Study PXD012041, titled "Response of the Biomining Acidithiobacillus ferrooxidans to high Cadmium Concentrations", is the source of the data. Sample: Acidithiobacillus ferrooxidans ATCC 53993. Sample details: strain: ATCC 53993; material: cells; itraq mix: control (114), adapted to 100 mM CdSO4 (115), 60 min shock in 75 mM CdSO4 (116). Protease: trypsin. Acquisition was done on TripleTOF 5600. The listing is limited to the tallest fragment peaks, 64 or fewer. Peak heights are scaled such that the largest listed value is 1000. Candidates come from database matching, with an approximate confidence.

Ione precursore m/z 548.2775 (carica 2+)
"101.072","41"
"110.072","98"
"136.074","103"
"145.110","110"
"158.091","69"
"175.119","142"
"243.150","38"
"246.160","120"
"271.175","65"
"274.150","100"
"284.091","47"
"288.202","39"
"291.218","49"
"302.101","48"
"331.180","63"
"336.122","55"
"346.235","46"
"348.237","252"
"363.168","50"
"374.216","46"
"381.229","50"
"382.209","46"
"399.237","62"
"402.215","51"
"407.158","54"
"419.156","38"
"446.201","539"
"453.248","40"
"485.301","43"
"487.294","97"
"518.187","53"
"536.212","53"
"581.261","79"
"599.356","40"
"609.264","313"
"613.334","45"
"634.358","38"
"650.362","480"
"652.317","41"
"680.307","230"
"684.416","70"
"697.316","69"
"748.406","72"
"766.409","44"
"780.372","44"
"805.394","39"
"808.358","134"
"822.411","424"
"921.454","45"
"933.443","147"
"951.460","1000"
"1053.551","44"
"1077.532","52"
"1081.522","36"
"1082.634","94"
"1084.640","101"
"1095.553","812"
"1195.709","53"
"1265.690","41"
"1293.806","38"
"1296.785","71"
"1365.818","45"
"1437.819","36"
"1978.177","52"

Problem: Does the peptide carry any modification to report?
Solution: Yes, the peptide bears an iTRAQ 4-plex tag on the N-terminus.

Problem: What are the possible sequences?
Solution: [+144.1021]-EGDYAQLR
Confidence: high

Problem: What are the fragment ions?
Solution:
m/z 1095.553: precursor
m/z 446.201: b3
m/z 650.362: y5
m/z 822.411: y7
m/z 609.264: b4
m/z 680.307: b5
m/z 175.119: y1
m/z 808.358: b6
m/z 246.160: a1
m/z 145.110: intact tag
m/z 136.074: Imm-Y
m/z 274.150: b1
m/z 487.294: y4
m/z 158.091: y1-NH3
m/z 271.175: y2-NH3
m/z 399.237: y3-NH3
m/z 407.158: GDYA internal
m/z 363.168: YAQ internal
m/z 921.454: b7
m/z 101.072: Imm-Q
m/z 805.394: y7-NH3
m/z 288.202: y2

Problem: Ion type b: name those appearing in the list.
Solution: b1, b3, b4, b5, b6 and b7.

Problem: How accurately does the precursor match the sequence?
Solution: Calc. m/z 548.2812, error -6.7 ppm.

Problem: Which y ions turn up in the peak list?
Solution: y1, y2, y4, y5 and y7.